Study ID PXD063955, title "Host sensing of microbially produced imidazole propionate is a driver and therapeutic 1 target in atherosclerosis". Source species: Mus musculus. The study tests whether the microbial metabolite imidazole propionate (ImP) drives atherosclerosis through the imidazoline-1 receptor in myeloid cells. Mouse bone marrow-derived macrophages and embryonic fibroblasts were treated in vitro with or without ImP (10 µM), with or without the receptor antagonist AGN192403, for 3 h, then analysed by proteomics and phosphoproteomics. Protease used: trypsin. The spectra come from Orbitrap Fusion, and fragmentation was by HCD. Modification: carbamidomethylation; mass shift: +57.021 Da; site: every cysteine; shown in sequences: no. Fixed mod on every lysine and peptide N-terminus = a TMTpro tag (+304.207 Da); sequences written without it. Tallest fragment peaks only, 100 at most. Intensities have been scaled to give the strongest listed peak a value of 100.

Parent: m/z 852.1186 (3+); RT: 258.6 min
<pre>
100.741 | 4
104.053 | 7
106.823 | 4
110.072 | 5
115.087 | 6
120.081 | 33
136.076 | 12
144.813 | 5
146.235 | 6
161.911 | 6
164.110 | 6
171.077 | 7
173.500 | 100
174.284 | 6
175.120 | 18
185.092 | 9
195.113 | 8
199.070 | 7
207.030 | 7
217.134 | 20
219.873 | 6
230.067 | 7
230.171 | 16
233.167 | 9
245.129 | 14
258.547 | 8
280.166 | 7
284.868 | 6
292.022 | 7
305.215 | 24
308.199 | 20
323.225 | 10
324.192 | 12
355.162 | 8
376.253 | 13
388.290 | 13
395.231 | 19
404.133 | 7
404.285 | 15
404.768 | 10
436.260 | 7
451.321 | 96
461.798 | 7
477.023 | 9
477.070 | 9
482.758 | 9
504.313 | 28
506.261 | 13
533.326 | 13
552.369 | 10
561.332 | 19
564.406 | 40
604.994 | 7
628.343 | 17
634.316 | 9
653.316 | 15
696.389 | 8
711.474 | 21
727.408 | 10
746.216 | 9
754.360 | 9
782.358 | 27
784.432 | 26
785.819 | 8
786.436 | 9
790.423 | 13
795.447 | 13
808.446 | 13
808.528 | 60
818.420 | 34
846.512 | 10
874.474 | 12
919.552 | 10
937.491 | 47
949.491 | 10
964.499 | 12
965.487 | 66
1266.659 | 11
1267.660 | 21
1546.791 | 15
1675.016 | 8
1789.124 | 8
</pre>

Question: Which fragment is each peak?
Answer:
mz,ion
451.321,y1
564.406,y2
711.474,y3
808.528,y4
404.768,y4 2+
795.447,y11 2+
376.253,b1
504.313,b2
561.332,b3
818.420,b5
965.487,b6
919.552,y5-H2O
786.436,y11-H2O 2+
790.423,a5
937.491,a6
308.199,PPL internal
395.231,PPLS internal
653.316,PPLSEE internal
120.081,Imm-F
305.215,cleaved tag

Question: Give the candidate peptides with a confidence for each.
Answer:
1. AQGPCFPPLSEEEPFLK: high, 99%

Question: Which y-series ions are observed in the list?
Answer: y1, y2, y3, y4 and y11.

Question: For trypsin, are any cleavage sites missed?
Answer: None.

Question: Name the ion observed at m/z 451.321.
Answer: The signal at m/z 451.321 corresponds to y1, namely the last residue (K), charge 1+.

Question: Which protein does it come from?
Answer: Separin (Espl1, P60330), residues 1081 to 1097.